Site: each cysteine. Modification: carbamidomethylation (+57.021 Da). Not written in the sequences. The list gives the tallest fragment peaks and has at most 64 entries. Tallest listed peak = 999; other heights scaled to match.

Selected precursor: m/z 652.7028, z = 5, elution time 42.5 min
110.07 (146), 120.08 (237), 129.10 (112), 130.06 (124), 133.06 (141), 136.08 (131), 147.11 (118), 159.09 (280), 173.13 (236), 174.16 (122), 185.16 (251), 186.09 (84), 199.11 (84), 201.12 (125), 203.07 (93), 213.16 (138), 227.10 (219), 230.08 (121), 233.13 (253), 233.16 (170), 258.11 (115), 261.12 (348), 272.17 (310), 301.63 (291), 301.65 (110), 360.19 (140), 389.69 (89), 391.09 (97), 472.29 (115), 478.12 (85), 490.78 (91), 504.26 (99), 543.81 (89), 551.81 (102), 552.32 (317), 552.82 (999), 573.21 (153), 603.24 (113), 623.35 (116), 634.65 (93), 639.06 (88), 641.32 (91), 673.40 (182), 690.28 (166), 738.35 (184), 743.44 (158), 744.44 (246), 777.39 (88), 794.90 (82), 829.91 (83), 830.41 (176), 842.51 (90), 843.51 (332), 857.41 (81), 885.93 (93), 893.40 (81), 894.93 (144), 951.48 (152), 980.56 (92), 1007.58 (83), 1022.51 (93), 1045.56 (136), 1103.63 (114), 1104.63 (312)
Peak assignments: 110.07 = imm(H); 120.08 = imm(F); 129.10 = y1-18; 136.08 = imm(Y); 147.11 = y1; 185.16 = a2; 213.16 = b2; 258.11 = internal DAA; 389.69 = y6(2+); 391.09 = internal DCD; 478.12 = internal DCDS; 504.26 = y4; 603.24 = b5; 634.65 = y16(3+); 641.32 = y5; 690.28 = b6; 738.35 = y12(2+); 794.90 = y13(2+); 830.41 = y14(2+); 857.41 = y23(3+); 885.93 = y15-18(2+); 893.40 = y7; 894.93 = y15(2+); 951.48 = y16(2+); 1022.51 = y18(2+)
Interpretation: IVDCDSPEANDAALEALHFINAN[Deamidated]HHHGYK (confidence 90%)
Modified residues: deamidation on N23
Monoisotopic mass: 3258.4789 Da
Precursor mass error: -0.4 ppm
Cleavages seen: 14 of 28
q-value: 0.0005
Precursor neutral mass: 3258.478 Da

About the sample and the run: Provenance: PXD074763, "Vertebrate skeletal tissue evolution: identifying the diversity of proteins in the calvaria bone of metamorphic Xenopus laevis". The specimen is from Xenopus laevis. Protease used: trypsin. Fragmentation: HCD; instrument: Q Exactive HF-X.